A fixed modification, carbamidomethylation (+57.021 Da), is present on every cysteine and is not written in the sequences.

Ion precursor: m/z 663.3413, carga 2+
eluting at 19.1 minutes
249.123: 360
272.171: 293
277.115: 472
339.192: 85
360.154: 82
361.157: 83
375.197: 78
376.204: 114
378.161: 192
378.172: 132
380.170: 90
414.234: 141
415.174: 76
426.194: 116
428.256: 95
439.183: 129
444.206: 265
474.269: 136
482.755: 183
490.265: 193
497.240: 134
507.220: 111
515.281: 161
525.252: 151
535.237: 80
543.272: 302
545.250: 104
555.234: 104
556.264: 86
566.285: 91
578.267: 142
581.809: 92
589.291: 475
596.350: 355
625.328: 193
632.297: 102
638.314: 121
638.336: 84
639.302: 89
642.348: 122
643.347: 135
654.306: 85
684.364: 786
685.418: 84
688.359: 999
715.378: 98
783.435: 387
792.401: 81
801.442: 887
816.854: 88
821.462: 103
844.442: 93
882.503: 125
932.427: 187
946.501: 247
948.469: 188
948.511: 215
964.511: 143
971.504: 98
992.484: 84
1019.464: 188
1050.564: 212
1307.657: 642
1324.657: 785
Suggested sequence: FETFLVDVNNK (prob. 99%)
Modified residues: none
Share of listed intensity explained: 34%
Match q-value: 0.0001
Protein match: Mediator of RNA polymerase II transcription subunit 16 (SIN4, P32259)
Protein positions: 791-801
Protein's organism: Saccharomyces cerevisiae
Observed mass: 1324.668 Da
Stretches of unproven order: F1-E2, N9-K11
Peaks accounted for: 688.359 y6; 801.442 y7; 589.291 y5; 277.115 b2; 783.435 y7-H2O; 249.123 a2; 948.511 y8; 378.161 b3; 474.269 y4; 638.314 b5; 507.220 b4-H2O; 360.154 b3-H2O; 375.197 y3

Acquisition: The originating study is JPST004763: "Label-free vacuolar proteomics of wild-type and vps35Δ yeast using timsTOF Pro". The sample under study is from Saccharomyces cerevisiae. Recorded for this sample: strain: BY4741; material: isolated vacuoles; genotype: vps35 deletion; time: stationary phase. Enzyme: trypsin. Mass spectrometer: timsTOF Pro.